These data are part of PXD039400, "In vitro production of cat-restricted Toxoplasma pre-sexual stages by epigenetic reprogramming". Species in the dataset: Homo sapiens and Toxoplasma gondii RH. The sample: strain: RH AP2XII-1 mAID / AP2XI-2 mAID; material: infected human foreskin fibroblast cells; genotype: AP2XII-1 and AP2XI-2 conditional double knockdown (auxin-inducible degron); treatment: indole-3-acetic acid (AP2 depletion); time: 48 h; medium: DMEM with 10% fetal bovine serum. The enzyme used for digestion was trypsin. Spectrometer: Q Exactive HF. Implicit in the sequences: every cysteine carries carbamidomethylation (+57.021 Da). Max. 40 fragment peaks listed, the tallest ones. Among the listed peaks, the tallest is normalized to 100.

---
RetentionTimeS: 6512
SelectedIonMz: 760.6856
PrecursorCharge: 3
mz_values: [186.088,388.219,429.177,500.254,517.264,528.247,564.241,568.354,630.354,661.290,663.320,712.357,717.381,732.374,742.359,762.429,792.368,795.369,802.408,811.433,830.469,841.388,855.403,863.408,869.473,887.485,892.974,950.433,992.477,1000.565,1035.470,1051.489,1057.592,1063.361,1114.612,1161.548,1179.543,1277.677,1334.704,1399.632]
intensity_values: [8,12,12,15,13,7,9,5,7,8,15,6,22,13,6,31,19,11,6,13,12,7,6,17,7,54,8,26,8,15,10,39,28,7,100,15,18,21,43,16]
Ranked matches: {"[-17.0265]-QPYGVAPNAGYQTSAESWGTGR": "strong, 90%"}
PTMs: cyclisation to pyroglutamate on the N-terminus
Formula: C100H142N28O34
Theoretical neutral mass: 2279.0243 Da
Mass error: +4.7 ppm
Fragment annotation: 1051.489 [y10] | 950.433 [y9] | 792.368 [y7] | 1179.543 [y11] | 863.408 [y8] | 1399.632 [y13] | 663.320 [y6] | 500.254 [a5] | 1161.548 [y11-H2O] | 429.177 [b4] | 841.388 [y16++] | 528.247 [b5]